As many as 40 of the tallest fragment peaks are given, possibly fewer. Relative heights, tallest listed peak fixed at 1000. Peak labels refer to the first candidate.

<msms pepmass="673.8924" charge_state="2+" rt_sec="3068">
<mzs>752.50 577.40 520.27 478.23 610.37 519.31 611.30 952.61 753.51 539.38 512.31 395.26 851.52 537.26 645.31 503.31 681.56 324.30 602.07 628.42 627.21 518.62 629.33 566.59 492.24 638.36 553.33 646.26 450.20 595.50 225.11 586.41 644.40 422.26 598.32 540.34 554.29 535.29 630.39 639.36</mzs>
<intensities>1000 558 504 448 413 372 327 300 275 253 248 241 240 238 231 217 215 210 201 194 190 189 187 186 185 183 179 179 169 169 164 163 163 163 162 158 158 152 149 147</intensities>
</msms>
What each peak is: 225.11 = b2 | 324.30 = b3 | 395.26 = b4 | 478.23 = b5-18 | 512.31 = y11^2 | 539.38 = y5 | 577.40 = b6-18 | 595.50 = b6 | 610.37 = y6 | 681.56 = y7 | 752.50 = y8 | 753.51 = y8 iso1 | 851.52 = y9 | 952.61 = y10
First choice: (fo)-VPVATVAAAHAALK
Certainty: 0.75
Alternatives: none of these [0.25]
Neutral mass: 1345.770 Da

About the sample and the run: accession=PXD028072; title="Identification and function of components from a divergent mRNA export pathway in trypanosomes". The sample was sourced from Trypanosoma cruzi Dm28c. Sample details: strain: Dm28c; genotype: wild type. The proteins were cleaved with trypsin. The spectra were recorded on LTQ Orbitrap XL ETD. Fragment m/z values are accurate only to about 0.5.